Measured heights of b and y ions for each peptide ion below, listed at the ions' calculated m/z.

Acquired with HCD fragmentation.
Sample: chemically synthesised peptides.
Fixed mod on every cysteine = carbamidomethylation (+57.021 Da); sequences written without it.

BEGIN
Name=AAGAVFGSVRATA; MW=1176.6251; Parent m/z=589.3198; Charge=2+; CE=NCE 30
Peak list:
m/z 143.081 height 15 id b(2)
m/z 191.103 height 2 id y(2)
m/z 200.103 height 5 id b(3)
m/z 271.140 height 28 id b(4)
m/z 370.208 height 17 id b(5)
m/z 404.719 height 4 id y(8)(2+)
m/z 418.241 height 3 id y(4)
m/z 454.253 height 2 id y(9)(2+)
m/z 517.309 height 5 id y(5)
m/z 604.341 height 8 id y(6)
m/z 661.363 height 55 id y(7)
m/z 808.431 height 100 id y(8)
m/z 907.500 height 10 id y(9)
m/z 916.500 height 1 id b(10)
m/z 987.537 height 1 id b(11)
m/z 1035.558 height 10 id y(11)
END

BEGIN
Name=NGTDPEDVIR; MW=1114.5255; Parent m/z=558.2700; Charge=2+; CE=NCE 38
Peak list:
m/z 172.072 height 14 id b(2)
m/z 175.119 height 19 id y(1)
m/z 273.119 height 4 id b(3)
m/z 288.203 height 6 id y(2)
m/z 364.701 height 28 id y(6)(2+)
m/z 387.271 height 23 id y(3)
m/z 388.146 height 2 id b(4)
m/z 502.298 height 19 id y(4)
m/z 631.341 height 14 id y(5)
m/z 728.394 height 100 id y(6)
m/z 843.421 height 11 id y(7)
m/z 944.468 height 3 id y(8)
m/z 1001.490 height 2 id y(9)
END

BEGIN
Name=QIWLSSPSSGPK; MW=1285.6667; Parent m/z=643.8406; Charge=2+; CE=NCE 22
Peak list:
m/z 242.150 height 48 id b(2)
m/z 428.229 height 20 id b(3)
m/z 523.269 height 19 id y(10)(2+)
m/z 541.313 height 13 id b(4)
m/z 572.304 height 30 id y(6)
m/z 628.345 height 6 id b(5)
m/z 659.336 height 44 id y(7)
m/z 746.368 height 100 id y(8)
m/z 859.452 height 35 id y(9)
m/z 1045.531 height 67 id y(10)
END

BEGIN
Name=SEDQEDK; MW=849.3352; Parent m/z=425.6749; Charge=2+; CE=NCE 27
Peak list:
m/z 147.113 height 20 id y(1)
m/z 217.082 height 34 id b(2)
m/z 262.140 height 17 id y(2)
m/z 332.109 height 3 id b(3)
m/z 391.182 height 5 id y(3)
m/z 519.241 height 10 id y(4)
m/z 634.268 height 100 id y(5)
m/z 763.310 height 14 id y(6)
END

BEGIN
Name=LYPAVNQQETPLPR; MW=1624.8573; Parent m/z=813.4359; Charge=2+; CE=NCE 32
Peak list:
m/z 175.119 height 3 id y(1)
m/z 272.172 height 23 id y(2)
m/z 277.155 height 11 id b(2)
m/z 374.207 height 4 id b(3)
m/z 385.256 height 2 id y(3)
m/z 445.245 height 4 id b(4)
m/z 482.309 height 30 id y(4)
m/z 541.783 height 2 id y(9)(2+)
m/z 544.313 height 2 id b(5)
m/z 583.356 height 22 id y(5)
m/z 591.317 height 2 id y(10)(2+)
m/z 675.362 height 100 id y(12)(2+)
m/z 712.399 height 19 id y(6)
m/z 756.894 height 9 id y(13)(2+)
m/z 840.457 height 25 id y(7)
m/z 968.516 height 19 id y(8)
m/z 1082.559 height 54 id y(9)
m/z 1181.627 height 24 id y(10)
m/z 1252.664 height 13 id y(11)
m/z 1349.717 height 41 id y(12)
END

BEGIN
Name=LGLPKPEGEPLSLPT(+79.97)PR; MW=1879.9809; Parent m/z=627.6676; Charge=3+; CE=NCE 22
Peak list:
m/z 171.113 height 5 id b(2)
m/z 272.172 height 20 id y(2)
m/z 275.623 height 11 id y(4)(2+)
m/z 284.197 height 16 id b(3)
m/z 332.165 height 4 id y(5)(2+)
m/z 461.256 height 9 id b(9)(2+)
m/z 480.749 height 97 id y(8)(2+)
m/z 509.782 height 33 id b(10)(2+)
m/z 550.238 height 100 id y(4)
m/z 566.324 height 24 id b(11)(2+)
m/z 609.840 height 25 id b(12)(2+)
m/z 638.303 height 13 id y(11)(2+)
m/z 663.323 height 13 id y(5)
m/z 666.382 height 12 id b(13)(2+)
m/z 750.355 height 60 id y(6)
m/z 799.403 height 48 id y(14)(2+)
m/z 855.945 height 4 id y(15)(2+)
m/z 863.439 height 9 id y(7)
m/z 884.456 height 6 id y(16)(2+)
m/z 921.504 height 82 id b(9)
m/z 960.491 height 12 id y(8)
m/z 1131.641 height 5 id b(11)
m/z 1218.673 height 5 id b(12)
END

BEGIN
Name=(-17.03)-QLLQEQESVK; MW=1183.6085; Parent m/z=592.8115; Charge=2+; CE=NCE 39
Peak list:
m/z 147.113 height 100 id y(1)
m/z 225.123 height 20 id b(2)
m/z 246.181 height 23 id y(2)
m/z 333.213 height 53 id y(3)
m/z 338.207 height 24 id b(3)
m/z 462.256 height 36 id y(4)
m/z 590.314 height 32 id y(5)
m/z 595.309 height 5 id b(5)
m/z 719.357 height 68 id y(6)
m/z 847.416 height 30 id y(7)
m/z 852.410 height 6 id b(7)
END